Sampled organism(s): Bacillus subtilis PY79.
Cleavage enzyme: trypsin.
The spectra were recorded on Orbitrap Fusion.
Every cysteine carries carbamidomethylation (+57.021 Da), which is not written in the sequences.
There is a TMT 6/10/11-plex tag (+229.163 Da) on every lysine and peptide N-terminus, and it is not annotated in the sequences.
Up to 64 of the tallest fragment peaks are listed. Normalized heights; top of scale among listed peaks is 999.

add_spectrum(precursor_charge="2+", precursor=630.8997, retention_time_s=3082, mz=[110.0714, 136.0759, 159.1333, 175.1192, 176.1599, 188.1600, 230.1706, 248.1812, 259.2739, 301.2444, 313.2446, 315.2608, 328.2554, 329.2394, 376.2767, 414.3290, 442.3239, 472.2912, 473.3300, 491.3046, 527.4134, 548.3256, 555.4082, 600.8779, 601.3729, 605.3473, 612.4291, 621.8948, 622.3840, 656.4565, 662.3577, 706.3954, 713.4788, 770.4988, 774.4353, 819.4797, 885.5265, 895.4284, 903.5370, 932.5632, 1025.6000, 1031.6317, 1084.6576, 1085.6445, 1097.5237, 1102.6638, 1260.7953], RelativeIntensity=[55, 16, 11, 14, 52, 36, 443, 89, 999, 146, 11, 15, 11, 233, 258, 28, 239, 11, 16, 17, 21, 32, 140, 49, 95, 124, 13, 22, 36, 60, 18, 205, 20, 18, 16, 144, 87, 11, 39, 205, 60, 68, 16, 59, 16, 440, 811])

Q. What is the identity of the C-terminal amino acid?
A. K, lysine.

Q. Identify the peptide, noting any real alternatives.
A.
#1 VLLTGGDK (confidence 99%)

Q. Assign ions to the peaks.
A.
230.1706	whole tag
301.2444	a1+
329.2394	b1+
376.2767	y1+
414.3290	a2+
442.3239	b2+
491.3046	y2+
527.4134	a3+
548.3256	y3+
555.4082	b3+
605.3473	y4+
621.8948	parent-H2O++
622.3840	parent-NH3++
656.4565	b4+
706.3954	y5+
713.4788	b5+
770.4988	b6+
819.4797	y6+
885.5265	b7+
932.5632	y7+
1260.7953	parent+